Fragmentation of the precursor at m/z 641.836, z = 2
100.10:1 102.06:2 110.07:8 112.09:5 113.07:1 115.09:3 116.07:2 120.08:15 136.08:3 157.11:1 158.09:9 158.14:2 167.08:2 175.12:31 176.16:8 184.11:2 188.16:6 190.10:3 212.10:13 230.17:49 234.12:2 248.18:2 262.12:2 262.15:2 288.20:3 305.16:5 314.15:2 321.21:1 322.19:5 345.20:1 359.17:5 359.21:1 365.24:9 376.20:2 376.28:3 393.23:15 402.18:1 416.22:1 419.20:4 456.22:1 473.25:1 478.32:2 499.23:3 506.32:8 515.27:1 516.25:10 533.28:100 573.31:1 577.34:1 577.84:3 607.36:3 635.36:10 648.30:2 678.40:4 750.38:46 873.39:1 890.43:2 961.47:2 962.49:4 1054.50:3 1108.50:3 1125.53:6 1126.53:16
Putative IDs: {"[+229.1629]-YLEDPNFR": "99%"}
Theoretical neutral mass: 1281.6556 Da
Matched intensity: 78%
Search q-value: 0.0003
Species: Nematostella vectensis
Measured neutral mass: 1281.657 Da
Order not shown by the fragments: P5-N6
Ions assigned:
m/z 102.06: imm. E
m/z 112.09: imm. R-NH3
m/z 120.08: imm. F
m/z 136.08: imm. Y
m/z 157.11: y1-H2O
m/z 158.09: y1-NH3
m/z 175.12: y1
m/z 184.11: int PN-CO
m/z 212.10: int PN
m/z 230.17: cleaved tag
m/z 234.12: int NF-CO
m/z 262.12: int NF
m/z 305.16: y2-NH3
m/z 322.19: y2
m/z 359.17: int PNF
m/z 365.24: a1
m/z 393.23: b1
m/z 419.20: y3-NH3
m/z 478.32: a2
m/z 506.32: b2
m/z 515.27: y4-H2O
m/z 516.25: y4-NH3
m/z 533.28: y4
m/z 607.36: a3
m/z 635.36: b3
m/z 648.30: y5
m/z 750.38: b4
m/z 890.43: y7
m/z 961.47: b6

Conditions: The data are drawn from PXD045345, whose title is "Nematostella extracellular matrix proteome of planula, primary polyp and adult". Source organism: Nematostella vectensis. Sample conditions: material: decellularized mesoglea (extracellular matrix). Protein cleavage by trypsin. Mass spectrometer: Q Exactive.